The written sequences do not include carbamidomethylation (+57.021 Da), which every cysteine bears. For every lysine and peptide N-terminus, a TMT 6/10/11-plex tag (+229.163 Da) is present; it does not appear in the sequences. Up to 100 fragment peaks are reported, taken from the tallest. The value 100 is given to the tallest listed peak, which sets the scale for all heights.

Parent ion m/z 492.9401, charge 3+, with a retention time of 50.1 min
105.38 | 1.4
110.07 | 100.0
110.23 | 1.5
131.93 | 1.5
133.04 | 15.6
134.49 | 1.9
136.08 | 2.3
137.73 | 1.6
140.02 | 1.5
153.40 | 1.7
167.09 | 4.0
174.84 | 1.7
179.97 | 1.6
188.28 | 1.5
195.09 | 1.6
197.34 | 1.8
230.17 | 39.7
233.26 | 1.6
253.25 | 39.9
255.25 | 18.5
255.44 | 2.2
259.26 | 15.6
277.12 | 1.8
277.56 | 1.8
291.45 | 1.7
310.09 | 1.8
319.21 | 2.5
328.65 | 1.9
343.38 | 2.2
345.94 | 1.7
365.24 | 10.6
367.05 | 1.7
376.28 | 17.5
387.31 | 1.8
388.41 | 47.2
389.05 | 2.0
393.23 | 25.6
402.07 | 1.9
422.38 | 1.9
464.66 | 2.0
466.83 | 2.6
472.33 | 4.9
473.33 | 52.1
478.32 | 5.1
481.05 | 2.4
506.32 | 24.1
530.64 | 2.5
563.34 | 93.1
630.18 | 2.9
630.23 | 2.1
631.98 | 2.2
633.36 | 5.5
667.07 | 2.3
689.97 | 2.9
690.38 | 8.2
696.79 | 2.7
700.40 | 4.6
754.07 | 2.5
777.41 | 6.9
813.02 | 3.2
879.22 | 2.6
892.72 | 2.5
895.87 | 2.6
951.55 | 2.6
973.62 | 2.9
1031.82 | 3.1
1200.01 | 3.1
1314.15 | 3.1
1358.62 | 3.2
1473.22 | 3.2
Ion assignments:
376.28 y1 +K
473.33 y2 +P
633.36 y3 +C
690.38 y4 +G
777.41 y5 +S
393.23 b1 +Y
506.32 b2 +I
563.34 b3 +G
700.40 b4 +H
365.24 a1
478.32 a2
167.09 internal-GH-CO
195.09 internal-GH
110.07 imm(H)
133.04 imm(C(cam))
136.08 imm(Y)
230.17 intact tag
Candidates, best first:
#1 YIGHSGCPK | 0.99
Elemental formula: C60[13C]8H107N15[15N]2O17S
Calculated monoisotopic mass: 1475.7961 Da
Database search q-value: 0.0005
Observed mass: 1475.798 Da

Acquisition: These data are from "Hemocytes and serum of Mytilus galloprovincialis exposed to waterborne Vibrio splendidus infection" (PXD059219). The sample derives from Mytilus galloprovincialis. The sample: run type: fraction series; material: hemocytes; tmt mix: 5 control and 5 Vibrio splendidus infected pools; fraction: high pH fraction 6. Protease used: trypsin. MS instrument: LTQ Orbitrap Elite.